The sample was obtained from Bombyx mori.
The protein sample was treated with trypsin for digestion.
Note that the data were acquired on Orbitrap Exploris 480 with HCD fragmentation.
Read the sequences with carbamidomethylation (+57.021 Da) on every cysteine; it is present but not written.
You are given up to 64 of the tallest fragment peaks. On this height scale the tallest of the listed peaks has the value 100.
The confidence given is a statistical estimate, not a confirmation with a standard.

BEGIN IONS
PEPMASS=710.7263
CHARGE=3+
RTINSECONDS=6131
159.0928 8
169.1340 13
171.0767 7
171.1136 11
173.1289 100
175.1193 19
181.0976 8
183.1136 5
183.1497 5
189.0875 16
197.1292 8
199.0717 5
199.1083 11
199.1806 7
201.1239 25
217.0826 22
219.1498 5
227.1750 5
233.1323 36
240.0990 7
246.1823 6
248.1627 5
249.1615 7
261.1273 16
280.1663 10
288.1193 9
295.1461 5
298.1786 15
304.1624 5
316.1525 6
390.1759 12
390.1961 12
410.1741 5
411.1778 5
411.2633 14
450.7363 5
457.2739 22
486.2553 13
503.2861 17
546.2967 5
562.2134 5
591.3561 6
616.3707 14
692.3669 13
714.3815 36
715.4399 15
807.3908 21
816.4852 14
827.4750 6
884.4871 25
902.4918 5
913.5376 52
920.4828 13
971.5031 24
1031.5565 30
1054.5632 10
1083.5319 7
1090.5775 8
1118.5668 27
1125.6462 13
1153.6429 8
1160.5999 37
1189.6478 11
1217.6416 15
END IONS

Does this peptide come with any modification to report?
Yes. On the peptide: oxidation on M5.

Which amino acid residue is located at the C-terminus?
K = lysine.

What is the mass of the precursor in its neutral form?
Computed: 2129.157 Da. Method: (m/z − 1.00728) × 3.

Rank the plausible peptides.
TDAVM[+15.9949]RPLAFVPTVIINEK
Probability correct: 0.99

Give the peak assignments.
ion	m/z
y3	390.1961
y4	503.2861
y5	616.3707
y6	715.4399
y7	816.4852
y8	913.5376
y8^2	457.2739
b2	217.0826
b3	288.1193
b8^2	450.7363
b9	971.5031
b9^2	486.2553
b10	1118.5668
b11	1217.6416
b2-H2O	199.0717
b11-CH4SO	1153.6429
a2	189.0875
a10	1090.5775
a11	1189.6478
int. VPT-H2O	280.1663
int. VPT	298.1786
int. PTVI	411.2633

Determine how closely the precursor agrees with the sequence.
Calculated m/z: 710.7258; error: +0.8 ppm.

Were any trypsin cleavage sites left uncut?
There are none.